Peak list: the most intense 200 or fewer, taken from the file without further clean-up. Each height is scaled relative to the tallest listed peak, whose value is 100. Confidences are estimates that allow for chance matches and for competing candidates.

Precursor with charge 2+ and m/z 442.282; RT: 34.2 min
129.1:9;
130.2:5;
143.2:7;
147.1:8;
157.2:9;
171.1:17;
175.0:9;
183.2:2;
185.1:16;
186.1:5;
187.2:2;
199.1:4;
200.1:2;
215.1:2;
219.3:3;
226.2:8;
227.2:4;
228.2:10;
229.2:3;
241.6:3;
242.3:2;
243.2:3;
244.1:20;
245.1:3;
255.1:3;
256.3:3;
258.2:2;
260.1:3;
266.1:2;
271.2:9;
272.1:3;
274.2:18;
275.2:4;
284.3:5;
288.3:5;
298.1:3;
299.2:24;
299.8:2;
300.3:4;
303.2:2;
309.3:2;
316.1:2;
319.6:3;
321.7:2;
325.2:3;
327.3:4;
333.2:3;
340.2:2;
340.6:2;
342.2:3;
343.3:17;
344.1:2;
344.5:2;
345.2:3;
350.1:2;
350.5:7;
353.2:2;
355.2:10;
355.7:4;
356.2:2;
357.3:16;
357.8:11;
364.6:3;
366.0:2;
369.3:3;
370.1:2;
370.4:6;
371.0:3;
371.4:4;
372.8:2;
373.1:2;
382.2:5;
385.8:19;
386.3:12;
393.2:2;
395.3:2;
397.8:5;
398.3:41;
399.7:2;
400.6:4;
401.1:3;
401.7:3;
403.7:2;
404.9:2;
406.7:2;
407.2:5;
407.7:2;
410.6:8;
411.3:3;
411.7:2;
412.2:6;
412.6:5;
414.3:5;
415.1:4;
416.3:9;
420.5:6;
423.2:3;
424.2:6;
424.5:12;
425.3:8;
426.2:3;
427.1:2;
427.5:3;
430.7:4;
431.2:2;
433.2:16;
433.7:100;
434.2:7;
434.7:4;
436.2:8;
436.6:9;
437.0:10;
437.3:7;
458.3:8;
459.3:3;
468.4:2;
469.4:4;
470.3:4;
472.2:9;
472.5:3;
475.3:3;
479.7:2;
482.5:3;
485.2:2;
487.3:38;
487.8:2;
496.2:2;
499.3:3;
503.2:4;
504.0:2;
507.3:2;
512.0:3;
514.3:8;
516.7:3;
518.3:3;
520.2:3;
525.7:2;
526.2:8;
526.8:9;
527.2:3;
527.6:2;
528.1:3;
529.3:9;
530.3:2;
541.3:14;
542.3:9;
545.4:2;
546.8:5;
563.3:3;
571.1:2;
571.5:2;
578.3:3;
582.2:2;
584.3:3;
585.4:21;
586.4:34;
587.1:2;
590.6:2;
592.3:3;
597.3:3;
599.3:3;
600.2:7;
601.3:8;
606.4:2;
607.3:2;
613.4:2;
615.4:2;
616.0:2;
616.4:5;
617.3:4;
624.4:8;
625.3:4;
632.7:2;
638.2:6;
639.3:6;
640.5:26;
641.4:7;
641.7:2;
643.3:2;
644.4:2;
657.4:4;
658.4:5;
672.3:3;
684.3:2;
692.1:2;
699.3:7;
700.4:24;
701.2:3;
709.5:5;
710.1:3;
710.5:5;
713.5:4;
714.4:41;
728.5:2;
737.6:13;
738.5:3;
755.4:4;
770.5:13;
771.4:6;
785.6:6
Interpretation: IGKIEVPK 0.99
Modifications: none; Calculated mass: 882.5539 Da; Explained intensity: 28%; Backbone bonds with an ion: 7 of 7; Organism: Prymnesium parvum; Order not fixed by the main ion series: none
Assigned peaks:
m/z 433.7: prec-H2O 2+
m/z 640.5: b6
m/z 299.2: b3
m/z 585.4: y5
m/z 244.1: y2
m/z 385.8: y7 2+
m/z 343.3: y3
m/z 171.1: b2
m/z 357.3: y6 2+
m/z 541.3: b5
m/z 770.5: y7
m/z 737.6: b7
m/z 271.2: a3
m/z 472.2: y4
m/z 129.1: y1-H2O
m/z 147.1: y1
m/z 641.4: b6 M+1
m/z 771.4: y7 M+1
m/z 738.5: b7 M+1

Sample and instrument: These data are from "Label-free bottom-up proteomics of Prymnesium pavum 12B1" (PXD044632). Origin (species): Prymnesium parvum. The sample: strain: 12B1; material: lyophilized cell pellet; extract: tryptic peptides (urea/SDS lysate). Protein digestion was performed with trypsin. Note that the data were acquired on Orbitrap Fusion with CID fragmentation. Fragment masses are of low resolution, good to about 0.5 m/z.